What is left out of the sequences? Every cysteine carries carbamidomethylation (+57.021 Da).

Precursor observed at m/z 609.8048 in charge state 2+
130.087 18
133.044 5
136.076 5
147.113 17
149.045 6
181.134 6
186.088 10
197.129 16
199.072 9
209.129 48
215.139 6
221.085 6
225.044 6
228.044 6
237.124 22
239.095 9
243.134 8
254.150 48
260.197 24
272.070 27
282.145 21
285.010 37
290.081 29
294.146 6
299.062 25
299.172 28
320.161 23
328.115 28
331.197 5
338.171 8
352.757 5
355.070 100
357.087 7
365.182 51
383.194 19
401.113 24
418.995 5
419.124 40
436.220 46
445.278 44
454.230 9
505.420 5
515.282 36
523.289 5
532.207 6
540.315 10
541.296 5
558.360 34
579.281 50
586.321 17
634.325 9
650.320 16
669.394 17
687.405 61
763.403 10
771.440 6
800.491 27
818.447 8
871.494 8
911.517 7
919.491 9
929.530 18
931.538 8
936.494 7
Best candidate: (fo)-TCEIEIGQLK (very likely)
Formula: C51H87N13O19S; Theoretical neutral mass: 1217.5962 Da; Mass error: -0.9 ppm; Cleavages seen: 7 of 9; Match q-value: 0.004; Precursor neutral mass: 1217.595 Da; Order not fixed by the main ion series: T1-C2, G7-Q8
Assigned peaks:
- 130.087: y1-NH3
- 133.044: immonium C(cam)
- 147.113: y1
- 260.197: y2
- 272.070: b2-H2O
- 290.081: b2
- 299.172: int(IGQ)
- 401.113: b3-H2O
- 419.124: b3
- 445.278: y4
- 532.207: b4
- 558.360: y5
- 669.394: y6-H2O
- 687.405: y6
- 800.491: y7
- 911.517: y8-H2O
- 929.530: y8

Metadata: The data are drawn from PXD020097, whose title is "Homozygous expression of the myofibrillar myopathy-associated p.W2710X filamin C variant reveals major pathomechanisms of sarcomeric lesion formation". Sample from Mus musculus. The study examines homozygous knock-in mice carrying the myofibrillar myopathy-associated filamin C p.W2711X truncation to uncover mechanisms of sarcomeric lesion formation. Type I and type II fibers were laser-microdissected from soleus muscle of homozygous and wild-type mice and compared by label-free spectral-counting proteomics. Experimental condition: material: soleus muscle fiber sarcoplasm, laser-microdissected; extract: tryptic digest. The peptides result from digestion with trypsin. The measurements were made on Q Exactive.